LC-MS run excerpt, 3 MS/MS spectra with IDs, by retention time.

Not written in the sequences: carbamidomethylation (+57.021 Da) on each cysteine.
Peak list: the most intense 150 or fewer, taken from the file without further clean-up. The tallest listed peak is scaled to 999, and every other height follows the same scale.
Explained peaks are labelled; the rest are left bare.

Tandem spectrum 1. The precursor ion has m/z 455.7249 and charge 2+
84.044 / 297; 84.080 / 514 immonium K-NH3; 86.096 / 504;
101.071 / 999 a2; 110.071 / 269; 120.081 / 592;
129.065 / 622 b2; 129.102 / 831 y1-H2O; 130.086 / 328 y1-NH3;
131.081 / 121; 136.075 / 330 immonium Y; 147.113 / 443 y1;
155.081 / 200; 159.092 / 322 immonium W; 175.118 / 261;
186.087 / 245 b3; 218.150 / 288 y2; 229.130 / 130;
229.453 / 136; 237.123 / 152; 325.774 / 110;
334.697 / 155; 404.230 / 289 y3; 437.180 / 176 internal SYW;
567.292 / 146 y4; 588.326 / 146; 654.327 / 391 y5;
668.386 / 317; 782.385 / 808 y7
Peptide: GAGASYWAK (0.99)
Mods: none; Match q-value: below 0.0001; Taxon: Toxoplasma gondii; Observed mass: 909.435 Da

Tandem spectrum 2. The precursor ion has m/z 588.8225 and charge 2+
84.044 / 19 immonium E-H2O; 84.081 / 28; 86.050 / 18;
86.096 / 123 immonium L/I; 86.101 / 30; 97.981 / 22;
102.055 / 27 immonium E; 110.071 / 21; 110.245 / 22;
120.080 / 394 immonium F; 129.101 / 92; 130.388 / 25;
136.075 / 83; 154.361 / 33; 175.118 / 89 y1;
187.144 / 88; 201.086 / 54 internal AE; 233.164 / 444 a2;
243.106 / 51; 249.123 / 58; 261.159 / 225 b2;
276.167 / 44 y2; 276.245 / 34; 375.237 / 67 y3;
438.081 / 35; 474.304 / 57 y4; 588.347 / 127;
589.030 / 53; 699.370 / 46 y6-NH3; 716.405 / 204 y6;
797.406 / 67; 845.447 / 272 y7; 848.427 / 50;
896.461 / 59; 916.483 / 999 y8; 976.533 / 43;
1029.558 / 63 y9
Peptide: FLAEQNVVTR (0.99)
Mods: none; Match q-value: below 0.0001; Taxon: Toxoplasma gondii; Observed mass: 1175.630 Da

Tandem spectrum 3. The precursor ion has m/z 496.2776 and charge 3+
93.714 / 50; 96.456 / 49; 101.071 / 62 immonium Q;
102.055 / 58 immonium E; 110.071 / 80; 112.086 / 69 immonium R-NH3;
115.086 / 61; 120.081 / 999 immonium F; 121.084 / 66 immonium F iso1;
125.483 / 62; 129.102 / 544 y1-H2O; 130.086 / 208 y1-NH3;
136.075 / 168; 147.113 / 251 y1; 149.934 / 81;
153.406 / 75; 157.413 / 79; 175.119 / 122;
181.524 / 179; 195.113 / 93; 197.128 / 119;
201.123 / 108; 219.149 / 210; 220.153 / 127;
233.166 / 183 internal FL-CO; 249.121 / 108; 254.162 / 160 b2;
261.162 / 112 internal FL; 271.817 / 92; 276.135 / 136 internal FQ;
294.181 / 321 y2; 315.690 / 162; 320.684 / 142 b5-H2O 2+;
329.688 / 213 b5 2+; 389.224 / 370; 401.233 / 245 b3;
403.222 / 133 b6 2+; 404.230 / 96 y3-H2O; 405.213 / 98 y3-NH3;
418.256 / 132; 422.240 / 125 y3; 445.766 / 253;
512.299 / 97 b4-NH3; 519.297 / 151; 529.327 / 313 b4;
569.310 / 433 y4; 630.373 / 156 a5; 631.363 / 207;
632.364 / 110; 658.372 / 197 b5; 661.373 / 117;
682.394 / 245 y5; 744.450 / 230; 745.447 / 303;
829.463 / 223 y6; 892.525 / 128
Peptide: RPFKEFLFQFK (0.99)
Mods: none; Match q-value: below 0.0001; Taxon: Toxoplasma gondii; Observed mass: 1485.811 Da

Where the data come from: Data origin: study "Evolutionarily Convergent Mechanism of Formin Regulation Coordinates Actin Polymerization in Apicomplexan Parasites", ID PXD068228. The material is from Toxoplasma gondii ME49. Digested with trypsin. Instrument | Orbitrap Eclipse.